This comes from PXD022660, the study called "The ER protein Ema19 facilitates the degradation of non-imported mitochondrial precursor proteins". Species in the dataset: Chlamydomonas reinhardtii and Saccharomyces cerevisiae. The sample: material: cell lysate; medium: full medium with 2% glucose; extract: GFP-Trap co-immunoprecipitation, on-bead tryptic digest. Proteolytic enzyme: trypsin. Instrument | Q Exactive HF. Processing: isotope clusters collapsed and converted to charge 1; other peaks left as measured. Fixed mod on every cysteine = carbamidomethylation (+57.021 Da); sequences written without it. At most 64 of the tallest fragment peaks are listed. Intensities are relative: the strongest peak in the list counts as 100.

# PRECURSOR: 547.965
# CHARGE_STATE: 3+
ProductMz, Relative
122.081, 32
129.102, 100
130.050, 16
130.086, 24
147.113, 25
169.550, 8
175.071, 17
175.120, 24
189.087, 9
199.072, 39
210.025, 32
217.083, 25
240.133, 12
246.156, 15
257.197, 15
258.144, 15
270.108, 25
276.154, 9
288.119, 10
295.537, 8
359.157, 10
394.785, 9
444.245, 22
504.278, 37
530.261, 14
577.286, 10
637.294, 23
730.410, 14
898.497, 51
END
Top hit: (ac)-SSAAEKKPASKAPAEK (confidence 0.99)
Modified residues: acetylation on the N-terminus
Monoisotopic mass: 1640.8733 Da
Intensity explained: 65%
Bond coverage: 10 of 15
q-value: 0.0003
Protein match: Histone H2B.2 (HTB2, P02294)
Residues: 2-17
Ions assigned:
  129.102 y1-H2O
  130.050 b1
  130.086 y1-NH3
  147.113 y1
  189.087 a2
  199.072 b2-H2O
  217.083 b2
  240.133 internal-APA
  257.197 internal-KK
  258.144 y5(2+)
  270.108 b3-H2O
  276.154 y2
  288.119 b3
  359.157 b4
  444.245 y4
  730.410 y7
  898.497 y9